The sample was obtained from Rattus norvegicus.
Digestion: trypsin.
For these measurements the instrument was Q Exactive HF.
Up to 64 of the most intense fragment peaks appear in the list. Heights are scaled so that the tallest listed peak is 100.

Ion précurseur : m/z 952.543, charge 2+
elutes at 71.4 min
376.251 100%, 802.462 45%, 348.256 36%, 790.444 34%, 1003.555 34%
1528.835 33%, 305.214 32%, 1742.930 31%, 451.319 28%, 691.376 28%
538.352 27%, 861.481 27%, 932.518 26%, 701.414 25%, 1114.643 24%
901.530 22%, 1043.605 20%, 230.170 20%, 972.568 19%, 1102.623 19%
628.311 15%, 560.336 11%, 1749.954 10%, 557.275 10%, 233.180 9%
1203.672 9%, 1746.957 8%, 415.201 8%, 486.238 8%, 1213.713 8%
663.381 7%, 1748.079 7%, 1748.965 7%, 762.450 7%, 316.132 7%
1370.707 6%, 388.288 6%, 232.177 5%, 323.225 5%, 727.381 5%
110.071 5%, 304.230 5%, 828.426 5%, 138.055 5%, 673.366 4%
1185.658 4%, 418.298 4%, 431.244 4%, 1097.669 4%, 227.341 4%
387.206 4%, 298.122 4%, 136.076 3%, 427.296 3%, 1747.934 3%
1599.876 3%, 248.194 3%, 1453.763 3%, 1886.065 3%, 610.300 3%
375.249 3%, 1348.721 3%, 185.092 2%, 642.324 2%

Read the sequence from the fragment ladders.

The uncharged mass of the precursor at m/z 952.543 (2+) is 1903.071 Da.

y-ion series, C-terminus onward, starting at 19.018 (water plus a proton):
y1 451.319: +432.301 = K(+304.21)
y2 538.352: +87.033 = S
y3 701.414: +163.062 = Y
y4 802.462: +101.048 = T
y5 901.530: +99.068 = V
y6 972.568: +71.038 = A
y7 1043.605: +71.037 = A
y8 1114.643: +71.038 = A
y9 1213.713: +99.070 = V
y(n) 1528.835: +315.122 = possibly E + W
From the last y ion up to MH+: 375.24 = A with the terminal +304.21

The b ladder begins at 1.007 (a proton) and is read from the N-terminus:
b1 376.251: +375.244 = A with the terminal +304.21
b3 560.336: +184.085 = possibly P + S
b4 691.376: +131.040 = M
b5 790.444: +99.068 = V
b6 861.481: +71.037 = A
b7 932.518: +71.037 = A
b8 1003.555: +71.037 = A
b9 1102.623: +99.068 = V
b10 1203.672: +101.049 = T
b12 1453.763: +250.091 = possibly S + Y
Step from the final b ion to the whole peptide (MH+ - H2O): 432.31 = K(+304.21)

Reading, N- to C-terminus: (tmtpro)-A{184.085}MVAAAVTYSK(tmtpro) (unresolved stretches are given as masses).

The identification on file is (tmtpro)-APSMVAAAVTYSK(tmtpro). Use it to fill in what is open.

184.085 = PS (calculated 184.085)
Total: 1903.073 Da calculated, 1903.071 Da from the precursor.

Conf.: almost certain
Annotation:
451.319 y(1)
538.352 y(2)
701.414 y(3)
802.462 y(4)
901.530 y(5)
972.568 y(6)
1043.605 y(7)
1114.643 y(8)
1213.713 y(9)
1528.835 y(12)
376.251 b(1)
560.336 b(3)
691.376 b(4)
790.444 b(5)
861.481 b(6)
932.518 b(7)
1003.555 b(8)
1102.623 b(9)
1203.672 b(10)
1453.763 b(12)
673.366 b(4)-H2O
1185.658 b(10)-H2O
1348.721 b(11)-H2O
348.256 a(1)
663.381 a(4)
762.450 a(5)
185.092 int. PS
298.122 int. PSM-H2O
316.132 int. PSM
415.201 int. PSMV
486.238 int. PSMVA
557.275 int. PSMVAA
136.076 imm Y
305.214 whole tag